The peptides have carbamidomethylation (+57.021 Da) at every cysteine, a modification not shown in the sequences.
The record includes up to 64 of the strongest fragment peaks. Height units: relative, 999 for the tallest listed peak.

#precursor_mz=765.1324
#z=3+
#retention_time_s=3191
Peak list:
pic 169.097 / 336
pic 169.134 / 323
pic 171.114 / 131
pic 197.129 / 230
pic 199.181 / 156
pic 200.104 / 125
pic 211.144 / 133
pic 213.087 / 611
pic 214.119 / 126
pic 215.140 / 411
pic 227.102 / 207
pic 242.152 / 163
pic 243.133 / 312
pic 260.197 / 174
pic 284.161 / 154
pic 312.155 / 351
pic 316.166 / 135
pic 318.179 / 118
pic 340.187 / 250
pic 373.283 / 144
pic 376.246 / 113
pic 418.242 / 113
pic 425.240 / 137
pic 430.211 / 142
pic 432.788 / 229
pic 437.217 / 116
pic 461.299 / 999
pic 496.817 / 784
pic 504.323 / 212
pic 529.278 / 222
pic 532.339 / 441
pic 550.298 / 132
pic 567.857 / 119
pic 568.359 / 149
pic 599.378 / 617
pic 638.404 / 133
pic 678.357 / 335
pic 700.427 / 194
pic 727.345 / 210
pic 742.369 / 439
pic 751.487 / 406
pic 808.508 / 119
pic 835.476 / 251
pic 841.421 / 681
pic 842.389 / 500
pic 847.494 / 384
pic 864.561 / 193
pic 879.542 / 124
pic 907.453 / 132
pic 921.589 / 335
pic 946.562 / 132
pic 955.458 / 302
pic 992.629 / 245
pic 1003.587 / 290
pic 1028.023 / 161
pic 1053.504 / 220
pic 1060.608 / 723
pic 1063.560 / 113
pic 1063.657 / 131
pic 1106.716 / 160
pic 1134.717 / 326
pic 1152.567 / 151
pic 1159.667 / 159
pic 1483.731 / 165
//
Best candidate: AIRPTVLIGAAAVGGVFTPELLK, 99%
PTMs: none | Elemental formula: C107H181N27O28 | Intensity explained: 54% | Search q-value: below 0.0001
Fragment matches:
171.114 int IG
200.104 int GAA
214.119 int AAA
215.140 int EL-CO
227.102 int PE
242.152 int IGA
243.133 int EL
260.197 y2
340.187 int PEL
373.283 y3
376.246 b7²⁺
432.788 b8²⁺
461.299 b9²⁺
496.817 b10²⁺
532.339 b11²⁺
567.857 b12²⁺
568.359 b12²⁺+i
599.378 y5
638.404 b6
700.427 y6
751.487 b7
847.494 y7
864.561 b8
921.589 b9
946.562 y8
992.629 b10
1003.587 y9
1060.608 y10
1063.657 b11
1134.717 b12
1159.667 y11

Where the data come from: Sample conditions: material: dried whole insect powder. enzyme=trypsin. The mass spectrometer was Q Exactive HF.